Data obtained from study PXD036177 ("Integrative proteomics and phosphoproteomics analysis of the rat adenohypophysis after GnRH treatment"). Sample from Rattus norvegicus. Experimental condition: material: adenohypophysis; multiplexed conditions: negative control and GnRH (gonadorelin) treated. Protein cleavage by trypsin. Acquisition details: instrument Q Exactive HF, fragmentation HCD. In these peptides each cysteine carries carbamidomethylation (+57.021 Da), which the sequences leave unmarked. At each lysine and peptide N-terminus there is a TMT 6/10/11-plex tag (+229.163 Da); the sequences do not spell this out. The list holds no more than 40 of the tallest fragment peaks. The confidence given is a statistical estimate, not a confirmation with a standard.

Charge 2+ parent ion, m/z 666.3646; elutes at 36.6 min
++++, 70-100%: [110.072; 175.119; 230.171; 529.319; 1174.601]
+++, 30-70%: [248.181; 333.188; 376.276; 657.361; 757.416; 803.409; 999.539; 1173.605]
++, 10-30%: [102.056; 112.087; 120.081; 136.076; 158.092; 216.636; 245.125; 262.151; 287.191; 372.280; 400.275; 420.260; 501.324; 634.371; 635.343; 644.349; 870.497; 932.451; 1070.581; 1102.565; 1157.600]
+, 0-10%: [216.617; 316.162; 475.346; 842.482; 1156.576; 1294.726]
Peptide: GLEPMLEASR
Reliability: firm, 99%
Mods: only the fixed ones
Monoisotopic mass: 1330.7118 Da
Share of listed intensity explained: 61%
Backbone bonds with an ion: 8 of 9
Taxon: Rattus norvegicus
Annotated peaks: Imm-E (102.056), Imm-R-NH3 (112.087), y1-NH3 (158.092), y1 (175.119), cleaved tag (230.171), y2-NH3 (245.125), y2 (262.151), b1 (287.191), y3-NH3 (316.162), y3 (333.188), a2 (372.280), b2 (400.275), a3 (501.324), b3 (529.319), precursor-H2O 2+ (657.361), b5 (757.416), y7 (803.409), b6 (870.497), y8 (932.451), b7 (999.539), b8 (1070.581), b9 (1157.600)